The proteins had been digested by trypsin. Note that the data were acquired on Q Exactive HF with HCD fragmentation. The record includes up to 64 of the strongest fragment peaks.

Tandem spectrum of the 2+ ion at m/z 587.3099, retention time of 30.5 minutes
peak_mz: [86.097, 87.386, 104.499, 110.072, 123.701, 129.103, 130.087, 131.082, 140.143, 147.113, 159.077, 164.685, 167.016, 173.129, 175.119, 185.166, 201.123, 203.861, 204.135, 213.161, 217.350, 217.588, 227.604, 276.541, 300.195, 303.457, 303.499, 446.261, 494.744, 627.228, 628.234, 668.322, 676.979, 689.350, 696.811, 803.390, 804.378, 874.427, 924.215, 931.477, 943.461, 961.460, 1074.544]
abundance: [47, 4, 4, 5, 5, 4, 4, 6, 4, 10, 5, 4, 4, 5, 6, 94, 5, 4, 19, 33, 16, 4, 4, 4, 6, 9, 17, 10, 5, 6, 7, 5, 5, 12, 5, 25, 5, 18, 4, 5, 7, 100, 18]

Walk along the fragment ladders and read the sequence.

Precursor: m/z 587.3099; charge: 2+; neutral mass: 1172.605 Da.

y ladder, starting at 19.018 for water plus a proton, read from the C-terminus:
y1 147.113: +128.095 = K
y2 204.135: +57.022 = G
y4 446.261: +242.126 = tentatively E + L/I, or K + N, order unknown
y6 689.350: +243.089 = tentatively D + Q, or E + N, or G + W, order unknown
y7 803.390: +114.040 = N
y8 874.427: +71.037 = A
y9 961.460: +87.033 = S
y10 1074.544: +113.084 = L/I
Remaining mass between the last y ion and MH+: 99.07 = V

b ladder as read from the N-terminus, with a proton (1.007) as the base:
b2 213.161: +212.154 = tentatively L/I + V, order unknown
b3 300.195: +87.034 = S

Reading, N- to C-terminus: VLSAN<gap 243.089><gap 242.126>GK (unresolved stretches are given as masses). Each L may be isoleucine.

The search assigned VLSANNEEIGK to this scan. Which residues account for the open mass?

NE accounts for the 243.089 gap (calc. 243.086).
EI accounts for the 242.126 gap (calc. 242.127).
Its calculated mass is 1172.604 Da, and the precursor gives 1172.605.

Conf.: 0.99
Peak labels:
ion	m/z
y1	147.113
y2	204.135
y4	446.261
y6	689.350
y7	803.390
y8	874.427
y9	961.460
y10	1074.544
b2	213.161
b3	300.195
y1-H2O	129.103
y1-NH3	130.087
a2	185.166
int SA-CO	131.082
int SA	159.077
int LS-CO	173.129
int LS	201.123
imm L/I	86.097